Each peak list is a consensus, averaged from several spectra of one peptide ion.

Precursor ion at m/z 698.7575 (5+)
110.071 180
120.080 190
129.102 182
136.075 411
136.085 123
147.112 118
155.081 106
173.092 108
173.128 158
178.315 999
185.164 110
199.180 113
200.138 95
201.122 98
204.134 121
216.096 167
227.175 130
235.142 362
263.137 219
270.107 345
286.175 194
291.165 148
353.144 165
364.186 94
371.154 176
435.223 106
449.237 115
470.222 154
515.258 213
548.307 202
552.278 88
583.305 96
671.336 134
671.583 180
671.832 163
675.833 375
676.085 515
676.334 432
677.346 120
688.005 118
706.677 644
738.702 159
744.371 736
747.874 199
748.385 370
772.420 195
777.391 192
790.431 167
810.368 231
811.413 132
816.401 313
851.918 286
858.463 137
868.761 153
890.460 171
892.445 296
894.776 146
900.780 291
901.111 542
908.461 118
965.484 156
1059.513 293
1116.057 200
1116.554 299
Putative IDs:
#1 VYTALLEPGDTVLGMNLAHGGHLTHGSPVNFSGK, probability 99%
PTMs: none
Chemical formula: C155H241N43O47S
Calculated mass: 3488.7511 Da
Explained intensity: 65%
Backbone bonds with an ion: 20 of 33
Stretches of unproven order: V1-Y2, L6-E7, P8-T11, G14-M15, G20-T24, G26-S27, P28-V29, N30-F31
Annotated peaks: 147.112 -> y1, 204.134 -> y2, 291.165 -> y3, 552.278 -> y5, 748.385 -> y7, 892.445 -> y9, 515.258 -> y10²⁺, 747.874 -> y15²⁺, 816.401 -> y16²⁺, 851.918 -> y17²⁺, 908.461 -> y18²⁺, 965.484 -> y19²⁺, 706.677 -> y21³⁺, 1116.057 -> y22²⁺, 744.371 -> y22³⁺, 777.391 -> y23³⁺, 900.780 -> y27³⁺, 263.137 -> b2, 364.186 -> b3, 435.223 -> b4, 548.307 -> b5, 790.431 -> b7, 129.102 -> y1-H2O, 772.420 -> b7-H2O, 235.142 -> a2, 155.081 -> int(PG), 173.092 -> int(TA), 173.128 -> int(TV-CO), 199.180 -> int(LL-CO), 201.122 -> int(TV), 227.175 -> int(LL), 270.107 -> int(PGD), 286.175 -> int(TAL), 371.154 -> int(PGDT), 449.237 -> int(YTAL), 470.222 -> int(PGDTV), 583.305 -> int(PGDTVL), 110.071 -> Imm-H, 120.080 -> Imm-F, 136.075 -> Imm-Y, 901.111 -> y27³⁺ isotope, 1116.554 -> y22²⁺ isotope

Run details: organism=Escherichia coli. The peptide ions were fragmented by HCD.